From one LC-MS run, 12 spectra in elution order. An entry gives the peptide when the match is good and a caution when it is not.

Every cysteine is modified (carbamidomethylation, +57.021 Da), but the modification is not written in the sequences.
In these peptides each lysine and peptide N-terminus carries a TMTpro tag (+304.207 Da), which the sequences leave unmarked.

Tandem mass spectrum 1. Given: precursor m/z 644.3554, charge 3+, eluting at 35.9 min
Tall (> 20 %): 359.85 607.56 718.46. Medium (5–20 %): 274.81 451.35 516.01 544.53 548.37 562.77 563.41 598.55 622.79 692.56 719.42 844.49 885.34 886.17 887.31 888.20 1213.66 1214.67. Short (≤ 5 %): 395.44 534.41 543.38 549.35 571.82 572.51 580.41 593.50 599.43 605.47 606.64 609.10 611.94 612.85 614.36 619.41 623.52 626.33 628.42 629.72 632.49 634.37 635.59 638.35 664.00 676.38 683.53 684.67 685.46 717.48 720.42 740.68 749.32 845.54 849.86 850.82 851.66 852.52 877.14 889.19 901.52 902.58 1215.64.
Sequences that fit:
  GP[+15.9949]SGPQGPSGAP[+15.9949]GPK (confidence 0.70)
  other (confidence 0.30)
Observed mass: 1930.044 Da
Fragment annotation:
| m/z | ion |
|---|---|
| 274.81 | y2(2+) |
| 359.85 | y4(2+) |
| 451.35 | y1 |
| 516.01 | y8(2+) |
| 544.53 | y9(2+) |
| 548.37 | y2 |
| 549.35 | y2 iso1 |
| 562.77 | b10-18(2+) |
| 571.82 | b10(2+) |
| 598.55 | b11-18(2+) |
| 605.47 | y3 |
| 606.64 | y3 iso1 |
| 607.56 | b11(2+) |
| 638.35 | prec-18(3+) |
| 664.00 | b12(2+) |
| 683.53 | b13-18(2+) |
| 692.56 | b13(2+) |
| 718.46 | y4 |
| 719.42 | y4 iso1 |
| 844.49 | b6 |
| 845.54 | b6 iso1 |
| 901.52 | b7 |
| 902.58 | b7 iso1 |
| 1213.66 | b11 |
| 1214.67 | b11 iso1 |

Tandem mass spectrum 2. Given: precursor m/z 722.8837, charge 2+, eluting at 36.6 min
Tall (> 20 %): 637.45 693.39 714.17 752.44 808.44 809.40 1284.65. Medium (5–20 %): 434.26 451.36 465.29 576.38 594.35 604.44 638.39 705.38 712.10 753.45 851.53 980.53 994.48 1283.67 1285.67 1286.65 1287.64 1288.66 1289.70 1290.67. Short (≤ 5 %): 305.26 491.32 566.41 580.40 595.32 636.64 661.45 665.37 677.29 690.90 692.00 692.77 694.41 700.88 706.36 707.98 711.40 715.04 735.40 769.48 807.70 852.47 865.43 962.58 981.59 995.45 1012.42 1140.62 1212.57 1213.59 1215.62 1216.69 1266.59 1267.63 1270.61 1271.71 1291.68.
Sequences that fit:
  CEVN[+0.9840]GEK (confidence 0.99)
Share of listed intensity explained: 68% | Protein: Glutathione peroxidase 1 (Gpx1, P04041) | Observed mass: 1443.753 Da
Fragment annotation:
| m/z | ion |
|---|---|
| 434.26 | y1-17 |
| 451.36 | y1 |
| 465.29 | b1 |
| 576.38 | b2-18 |
| 580.40 | y2 |
| 594.35 | b2 |
| 595.32 | b2 iso1 |
| 637.45 | y3 |
| 638.39 | y3 iso1 |
| 665.37 | a3 |
| 693.39 | b3 |
| 694.41 | b3 iso1 |
| 714.17 | prec-18(2+) |
| 735.40 | y4-17 |
| 752.44 | y4 |
| 753.45 | y4 iso1 |
| 808.44 | b4 |
| 809.40 | b4 iso1 |
| 851.53 | y5 |
| 852.47 | y5 iso1 |
| 865.43 | b5 |
| 962.58 | y6-18 |
| 980.53 | y6 |
| 981.59 | y6 iso1 |
| 994.48 | b6 |
| 995.45 | b6 iso1 |

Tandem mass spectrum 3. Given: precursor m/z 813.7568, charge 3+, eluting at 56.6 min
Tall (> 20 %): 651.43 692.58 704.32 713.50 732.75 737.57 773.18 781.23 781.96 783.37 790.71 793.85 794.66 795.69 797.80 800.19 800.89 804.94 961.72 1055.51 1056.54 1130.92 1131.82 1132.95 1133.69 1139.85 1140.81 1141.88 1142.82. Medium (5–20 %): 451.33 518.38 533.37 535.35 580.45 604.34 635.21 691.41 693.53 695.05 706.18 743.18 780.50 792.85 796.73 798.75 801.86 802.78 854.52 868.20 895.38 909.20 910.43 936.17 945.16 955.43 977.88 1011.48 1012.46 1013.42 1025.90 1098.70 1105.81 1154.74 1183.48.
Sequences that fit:
  LKECEDTHLGEEVDR via the M+1 peak (confidence 0.98)
Share of listed intensity explained: 28% | Protein: Nardilysin (Nrdc, P47245) | Observed mass: 2438.249 Da (M+1 peak)
Fragment annotation:
| m/z | ion |
|---|---|
| 518.38 | y4 |
| 692.58 | b6(2+) |
| 704.32 | y6 |
| 743.18 | b7(2+) |
| 868.20 | b9(2+) |
| 1025.90 | b12(2+) |
| 1055.51 | y9 |
| 1056.54 | y9 iso1 |
| 1132.95 | b14(2+) |
| 1139.85 | b4 |
| 1140.81 | b4 iso1 |

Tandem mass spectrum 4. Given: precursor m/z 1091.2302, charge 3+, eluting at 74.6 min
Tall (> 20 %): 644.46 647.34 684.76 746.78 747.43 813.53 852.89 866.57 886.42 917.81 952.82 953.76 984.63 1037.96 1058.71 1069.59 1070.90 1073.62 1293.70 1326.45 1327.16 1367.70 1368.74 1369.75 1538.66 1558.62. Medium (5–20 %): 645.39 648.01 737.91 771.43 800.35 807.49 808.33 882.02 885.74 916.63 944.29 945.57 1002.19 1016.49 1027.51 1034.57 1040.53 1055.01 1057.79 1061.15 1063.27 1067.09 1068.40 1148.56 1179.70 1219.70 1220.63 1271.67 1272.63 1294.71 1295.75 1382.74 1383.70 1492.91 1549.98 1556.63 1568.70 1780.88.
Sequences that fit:
  EKPSENPTPDEAPPSAEAQAEQLAR via the M+1 peak (confidence 0.35)
  EKPSEN[+0.9840]PTPDEAPPSAEAQAEQLAR (confidence 0.20)
  EKPSENPTPDEAPPSAEAQ[+0.9840]AEQLAR (confidence 0.05)
  EKPSENPTPDEAPPSAEAQAEQ[+0.9840]LAR (confidence 0.05)
  other (confidence 0.35)
Either deamidation, or the instrument picked a heavier isotope.
Observed mass: 3270.669 Da (M+1 peak)
Fragment annotation, taking the likeliest candidate:
| m/z | ion |
|---|---|
| 647.34 | b6(2+) |
| 684.76 | y13(2+) |
| 746.78 | b8(2+) |
| 852.89 | b10(2+) |
| 866.57 | b2 |
| 886.42 | y8 |
| 945.57 | b3-18 |
| 952.82 | b12(2+) |
| 1040.53 | b14-18(2+) |
| 1069.59 | y10-17 |
| 1179.70 | b5 |
| 1219.70 | b18-18(2+) |
| 1293.70 | b6 |
| 1294.71 | b6 iso1 |
| 1367.70 | y13 |

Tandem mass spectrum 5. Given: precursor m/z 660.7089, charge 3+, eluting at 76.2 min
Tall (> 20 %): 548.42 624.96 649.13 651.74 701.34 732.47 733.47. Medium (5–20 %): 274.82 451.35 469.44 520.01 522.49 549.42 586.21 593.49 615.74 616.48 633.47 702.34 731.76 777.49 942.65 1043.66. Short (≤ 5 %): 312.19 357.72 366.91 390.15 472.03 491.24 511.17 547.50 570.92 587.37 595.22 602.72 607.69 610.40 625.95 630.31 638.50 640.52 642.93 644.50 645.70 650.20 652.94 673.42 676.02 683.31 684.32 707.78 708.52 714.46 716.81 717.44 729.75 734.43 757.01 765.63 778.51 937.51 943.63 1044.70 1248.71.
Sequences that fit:
  VQTVPLTCN[+0.9840]NPK (confidence 0.75)
  VQTVPLTCNN[+0.9840]PK (confidence 0.20)
Localization is not certain.
Observed mass: 1979.105 Da
Fragment annotation, taking the likeliest candidate:
| m/z | ion |
|---|---|
| 274.82 | y2(2+) |
| 451.35 | y1 |
| 472.03 | b6(2+) |
| 520.01 | y6(2+) |
| 522.49 | b7(2+) |
| 548.42 | y2 |
| 549.42 | y2 iso1 |
| 616.48 | b3-17 or y8-17(2+) |
| 624.96 | y8(2+) |
| 633.47 | b3 |
| 644.50 | y3-18 |
| 714.46 | b4-18 |
| 732.47 | b4 |
| 733.47 | b4 iso1 |
| 765.63 | b11(2+) |
| 777.49 | y4 |
| 778.51 | y4 iso1 |
| 937.51 | y5 |
| 942.65 | b6 |
| 943.63 | b6 iso1 |
| 1043.66 | b7 |
| 1044.70 | b7 iso1 |
| 1248.71 | y8 |

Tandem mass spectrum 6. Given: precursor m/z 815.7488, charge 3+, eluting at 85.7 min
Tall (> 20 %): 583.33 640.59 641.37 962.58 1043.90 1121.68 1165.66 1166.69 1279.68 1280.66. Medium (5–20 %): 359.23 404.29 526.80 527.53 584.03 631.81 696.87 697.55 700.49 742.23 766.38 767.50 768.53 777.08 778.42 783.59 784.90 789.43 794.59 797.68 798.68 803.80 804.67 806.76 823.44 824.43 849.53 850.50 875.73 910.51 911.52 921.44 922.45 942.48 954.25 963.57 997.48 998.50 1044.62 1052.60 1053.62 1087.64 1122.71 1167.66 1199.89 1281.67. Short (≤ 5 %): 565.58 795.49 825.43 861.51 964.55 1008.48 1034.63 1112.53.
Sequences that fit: no confident match
Observed mass: 2444.225 Da

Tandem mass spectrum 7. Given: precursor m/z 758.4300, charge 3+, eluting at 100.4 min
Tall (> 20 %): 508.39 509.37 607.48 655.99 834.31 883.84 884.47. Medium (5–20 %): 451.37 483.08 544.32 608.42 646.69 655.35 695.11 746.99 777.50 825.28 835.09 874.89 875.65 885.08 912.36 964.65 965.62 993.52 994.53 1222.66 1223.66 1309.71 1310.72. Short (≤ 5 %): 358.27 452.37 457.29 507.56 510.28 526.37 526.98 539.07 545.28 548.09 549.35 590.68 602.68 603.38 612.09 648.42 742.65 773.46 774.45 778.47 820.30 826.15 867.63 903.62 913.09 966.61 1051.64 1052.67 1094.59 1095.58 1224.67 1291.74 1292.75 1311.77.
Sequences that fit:
  MIVESETQSPLFVGK (confidence 0.99)
Share of listed intensity explained: 69% | Protein: Alpha-1-antiproteinase (Serpina1, P17475) | Observed mass: 2272.268 Da
Fragment annotation:
| m/z | ion |
|---|---|
| 451.37 | y1 |
| 452.37 | y1 iso1 |
| 483.08 | y6(2+) |
| 508.39 | y2 |
| 509.37 | y2 iso1 |
| 526.37 | y7(2+) |
| 549.35 | b2 |
| 607.48 | y3 |
| 608.42 | y3 iso1 |
| 648.42 | b3 |
| 655.35 | b9(2+) |
| 777.50 | b4 |
| 778.47 | b4 iso1 |
| 834.31 | b12(2+) |
| 867.63 | y5 |
| 883.84 | b13(2+) |
| 912.36 | b14(2+) |
| 964.65 | y6 |
| 965.62 | y6 iso1 |
| 993.52 | b6 |
| 994.53 | b6 iso1 |
| 1051.64 | y7 |
| 1052.67 | y7 iso1 |
| 1094.59 | b7 |
| 1095.58 | b7 iso1 |
| 1222.66 | b8 |
| 1291.74 | b9-18 |
| 1292.75 | b9-18 iso1 |
| 1309.71 | b9 |
| 1310.72 | b9 iso1 |

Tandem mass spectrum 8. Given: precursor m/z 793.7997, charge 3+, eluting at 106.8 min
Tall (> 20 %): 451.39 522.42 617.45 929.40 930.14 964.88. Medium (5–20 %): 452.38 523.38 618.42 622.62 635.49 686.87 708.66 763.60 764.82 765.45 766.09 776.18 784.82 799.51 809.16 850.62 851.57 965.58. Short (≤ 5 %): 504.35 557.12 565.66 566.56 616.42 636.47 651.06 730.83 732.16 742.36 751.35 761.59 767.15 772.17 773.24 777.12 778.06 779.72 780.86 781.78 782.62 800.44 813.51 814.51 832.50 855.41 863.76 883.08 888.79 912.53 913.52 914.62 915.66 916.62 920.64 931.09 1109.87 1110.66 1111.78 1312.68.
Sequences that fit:
  QAIPVTSELGDISQLAK via the M+1 peak (confidence 0.99)
Share of listed intensity explained: 60% | Protein: Phospholipid-transporting ATPase (Atp8b2, A0A8I6GJC6) | Observed mass: 2378.377 Da (M+1 peak)
Fragment annotation:
| m/z | ion |
|---|---|
| 451.39 | y1 |
| 452.38 | y1 iso1 |
| 504.35 | b2 |
| 522.42 | y2 |
| 523.38 | y2 iso1 |
| 617.45 | b3 |
| 618.42 | b3 iso1 |
| 635.49 | y3 |
| 636.47 | y3 iso1 |
| 763.60 | y4 |
| 764.82 | b12(2+) |
| 813.51 | b5 |
| 850.62 | y5 |
| 851.57 | y5 iso1 |
| 914.62 | b6 |
| 915.66 | b6 iso1 |
| 929.40 | b15(2+) |
| 964.88 | b16(2+) or y16-18(2+) |

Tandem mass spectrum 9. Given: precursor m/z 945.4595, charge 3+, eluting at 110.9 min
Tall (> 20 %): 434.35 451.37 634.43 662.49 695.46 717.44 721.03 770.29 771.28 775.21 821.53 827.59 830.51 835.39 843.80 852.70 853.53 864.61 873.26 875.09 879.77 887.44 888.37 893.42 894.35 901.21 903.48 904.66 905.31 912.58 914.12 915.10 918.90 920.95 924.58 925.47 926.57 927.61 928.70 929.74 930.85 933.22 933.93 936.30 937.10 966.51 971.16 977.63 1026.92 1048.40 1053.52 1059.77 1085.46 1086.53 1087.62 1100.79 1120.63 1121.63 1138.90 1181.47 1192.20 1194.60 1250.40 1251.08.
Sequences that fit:
  VMEM[+15.9949]FQPSAVVLQCGSDSLSGDR via the M+1 peak (confidence 0.50)
  VM[+15.9949]EMFQPSAVVLQCGSDSLSGDR via the M+1 peak (confidence 0.30)
  other (confidence 0.20)
Localization is not certain.
Observed mass: 2833.357 Da (M+1 peak)
Fragment annotation, taking the likeliest candidate:
| m/z | ion |
|---|---|
| 434.35 | y4 |
| 634.43 | y6 |
| 770.29 | b11(2+) |
| 893.42 | y9 |
| 971.16 | b14(2+) |
| 1053.52 | y10 |
| 1085.46 | y20(2+) |
| 1086.53 | b6 |
| 1087.62 | b6 iso1 |
| 1100.79 | b17(2+) |
| 1181.47 | y11 |

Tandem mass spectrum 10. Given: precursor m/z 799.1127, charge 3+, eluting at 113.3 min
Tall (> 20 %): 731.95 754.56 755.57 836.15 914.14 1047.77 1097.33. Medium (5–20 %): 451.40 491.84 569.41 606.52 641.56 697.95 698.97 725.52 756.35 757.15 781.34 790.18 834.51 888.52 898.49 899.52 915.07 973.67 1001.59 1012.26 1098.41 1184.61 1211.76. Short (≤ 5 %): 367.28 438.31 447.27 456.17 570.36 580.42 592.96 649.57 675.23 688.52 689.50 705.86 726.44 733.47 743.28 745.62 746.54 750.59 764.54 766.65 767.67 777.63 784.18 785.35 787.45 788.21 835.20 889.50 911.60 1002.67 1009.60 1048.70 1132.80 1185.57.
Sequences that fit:
  AATESFASDPILYRPVAVAL (confidence 0.99)
Share of listed intensity explained: 58% | Observed mass: 2394.316 Da
Fragment annotation:
| m/z | ion |
|---|---|
| 447.27 | b2 |
| 491.84 | b7(2+) |
| 569.41 | y6 |
| 570.36 | y6 iso1 |
| 606.52 | y11(2+) |
| 641.56 | b10(2+) |
| 697.95 | b11(2+) |
| 725.52 | y7 |
| 726.44 | y7 iso1 |
| 754.56 | b12(2+) |
| 764.54 | b5 |
| 836.15 | b13(2+) |
| 888.52 | y8 |
| 889.50 | y8 iso1 |
| 911.60 | b6 |
| 914.14 | b14(2+) |
| 1001.59 | y9 |
| 1002.67 | y9 iso1 |
| 1012.26 | b16(2+) |
| 1047.77 | b17(2+) |
| 1097.33 | b18(2+) |
| 1132.80 | b19(2+) |
| 1184.61 | b9 |
| 1185.57 | b9 iso1 |
| 1211.76 | y11 |

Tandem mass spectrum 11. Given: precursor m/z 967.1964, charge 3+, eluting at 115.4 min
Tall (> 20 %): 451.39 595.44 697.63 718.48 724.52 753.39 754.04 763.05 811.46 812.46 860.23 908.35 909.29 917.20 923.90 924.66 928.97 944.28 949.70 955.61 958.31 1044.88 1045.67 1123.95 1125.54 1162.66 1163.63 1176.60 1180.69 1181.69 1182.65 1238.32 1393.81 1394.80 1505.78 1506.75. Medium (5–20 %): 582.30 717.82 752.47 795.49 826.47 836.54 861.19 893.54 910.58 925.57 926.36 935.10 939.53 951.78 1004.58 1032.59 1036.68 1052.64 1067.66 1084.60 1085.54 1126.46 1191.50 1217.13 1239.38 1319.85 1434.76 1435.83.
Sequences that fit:
  ITNFEASLPDINNLQISEGSK via the M+1 peak (confidence 0.98)
Share of listed intensity explained: 45% | Observed mass: 2898.567 Da (M+1 peak)
Fragment annotation:
| m/z | ion |
|---|---|
| 451.39 | y1 |
| 595.44 | y3 |
| 697.63 | y10(2+) |
| 724.52 | y4 |
| 752.47 | a4 |
| 753.39 | b11(2+) |
| 754.04 | y11(2+) |
| 811.46 | y5 |
| 812.46 | y5 iso1 |
| 860.23 | y13(2+) |
| 923.90 | b14(2+) |
| 924.66 | y6 |
| 925.57 | y6 iso1 |
| 1044.88 | b16(2+) |
| 1052.64 | y7 |
| 1067.66 | b7 |
| 1162.66 | b8-18 |
| 1180.69 | b8 |
| 1393.81 | y10 |
| 1394.80 | y10 iso1 |
| 1505.78 | b11 |
| 1506.75 | b11 iso1 |

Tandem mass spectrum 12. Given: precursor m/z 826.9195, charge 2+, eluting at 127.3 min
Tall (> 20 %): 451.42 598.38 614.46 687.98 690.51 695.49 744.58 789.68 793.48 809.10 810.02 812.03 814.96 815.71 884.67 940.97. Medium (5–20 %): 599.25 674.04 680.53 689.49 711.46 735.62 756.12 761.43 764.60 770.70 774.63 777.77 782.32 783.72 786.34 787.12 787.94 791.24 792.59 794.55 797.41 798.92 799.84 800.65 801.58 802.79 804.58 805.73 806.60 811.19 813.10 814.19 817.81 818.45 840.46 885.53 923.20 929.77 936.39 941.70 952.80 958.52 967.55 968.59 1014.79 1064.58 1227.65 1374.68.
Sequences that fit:
  FNEPGSQYFIF (confidence 0.90)
Share of listed intensity explained: 11% | Observed mass: 1651.824 Da
Fragment annotation:
| m/z | ion |
|---|---|
| 695.49 | b3 |
| 764.60 | a4 |
| 774.63 | b4-18 |
| 792.59 | b4 |
| 804.58 | y6 |
| 958.52 | y8 |
| 1064.58 | b7 |
| 1227.65 | b8 |
| 1374.68 | b9 |

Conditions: Source organism: Rattus norvegicus. Sample conditions: material: neurointermediate lobe of pituitary; strain: Sprague Dawley; fraction: 10. The proteins had been digested by trypsin. Run on Orbitrap Fusion Lumos, fragmented with CID. MS2 resolution: low (0.5 m/z tolerance).